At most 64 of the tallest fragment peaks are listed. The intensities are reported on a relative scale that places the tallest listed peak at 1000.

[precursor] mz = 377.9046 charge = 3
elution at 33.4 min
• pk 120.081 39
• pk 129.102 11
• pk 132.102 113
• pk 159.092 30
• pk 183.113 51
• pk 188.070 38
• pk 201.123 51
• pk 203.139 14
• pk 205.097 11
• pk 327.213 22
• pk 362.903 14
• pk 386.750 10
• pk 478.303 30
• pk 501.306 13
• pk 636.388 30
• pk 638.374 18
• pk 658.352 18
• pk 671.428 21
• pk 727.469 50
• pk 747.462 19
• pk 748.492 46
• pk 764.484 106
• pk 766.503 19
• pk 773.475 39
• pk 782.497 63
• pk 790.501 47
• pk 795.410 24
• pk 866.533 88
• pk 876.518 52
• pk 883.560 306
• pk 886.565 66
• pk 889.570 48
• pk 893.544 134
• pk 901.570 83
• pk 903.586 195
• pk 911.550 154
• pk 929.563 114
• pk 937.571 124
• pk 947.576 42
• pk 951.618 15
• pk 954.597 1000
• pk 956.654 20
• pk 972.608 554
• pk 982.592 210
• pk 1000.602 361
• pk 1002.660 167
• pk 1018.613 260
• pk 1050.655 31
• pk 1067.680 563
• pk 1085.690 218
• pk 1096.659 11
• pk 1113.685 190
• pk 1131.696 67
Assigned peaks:
| m/z | ion |
|---|---|
| 120.081 | imm(F) |
| 132.102 | y1 |
| 201.123 | a2 |
| 203.139 | y2 |
| 478.303 | y4 |
| 636.388 | b5-H2O |
| 764.484 | b6-H2O |
| 773.475 | y6-NH3 |
| 782.497 | b6 |
| 790.501 | y6 |
| 886.565 | y7-NH3 |
| 901.570 | a7 |
| 903.586 | y7 |
| 911.550 | b7-H2O |
| 929.563 | b7 |
| 972.608 | a8 |
| 982.592 | b8-H2O |
| 1000.602 | b8 |
| 1002.660 | y8 |
| 1131.696 | p |
Putative IDs:
1. EVLRRKFAL, confident, 99%
Mods: none
Precursor mass error: -0.4 ppm
Explained intensity: 42%
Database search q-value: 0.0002
From protein: Mitochondrial fission regulator 1-like (MTFR1L, Q9H019)
Position in protein: 274-282

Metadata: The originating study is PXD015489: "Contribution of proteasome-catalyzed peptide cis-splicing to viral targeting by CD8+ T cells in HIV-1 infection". In terms of species, the sample is from Homo sapiens. Sample details: strain: C8166; material: T cell line cells; treatment: HIV-1 IIIB infection; extract: HLA class I-bound peptides (W6/32 immunoprecipitation). Take into account that no protease digestion was applied to these peptides. Instrument of acquisition: Orbitrap Fusion Lumos.